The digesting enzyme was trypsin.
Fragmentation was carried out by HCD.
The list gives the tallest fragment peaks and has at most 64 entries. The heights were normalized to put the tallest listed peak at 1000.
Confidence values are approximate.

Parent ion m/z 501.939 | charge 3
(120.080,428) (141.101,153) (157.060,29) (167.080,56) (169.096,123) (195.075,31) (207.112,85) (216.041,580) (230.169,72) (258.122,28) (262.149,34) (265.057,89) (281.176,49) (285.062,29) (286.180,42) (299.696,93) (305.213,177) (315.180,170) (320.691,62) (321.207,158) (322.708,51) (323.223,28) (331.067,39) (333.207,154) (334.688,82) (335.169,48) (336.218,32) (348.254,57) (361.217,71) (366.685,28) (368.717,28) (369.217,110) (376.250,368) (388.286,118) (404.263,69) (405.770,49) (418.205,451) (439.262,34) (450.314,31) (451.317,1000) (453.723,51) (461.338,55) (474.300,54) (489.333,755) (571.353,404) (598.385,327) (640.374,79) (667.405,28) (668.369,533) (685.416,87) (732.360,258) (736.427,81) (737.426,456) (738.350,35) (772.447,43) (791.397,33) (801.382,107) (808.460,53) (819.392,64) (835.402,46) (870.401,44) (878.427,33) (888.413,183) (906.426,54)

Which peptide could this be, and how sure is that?
1. (+304.21)-AIY(+79.97)SSFK(+304.21) (confidence 99%)

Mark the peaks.
120.080 is imm. F | 216.041 is imm. Y(ph) | 299.696 is y2++ | 305.213 is whole tag | 331.067 is Y(+79.97)S internal | 348.254 is a1 | 376.250 is b1 | 451.317 is y1 | 461.338 is a2 | 489.333 is b2 | 598.385 is y2 | 667.405 is y3-H2O | 685.416 is y3 | 732.360 is b3 | 772.447 is y4 | 791.397 is a4 | 801.382 is b4-H2O | 819.392 is b4 | 878.427 is a5 | 888.413 is b5-H2O | 906.426 is b5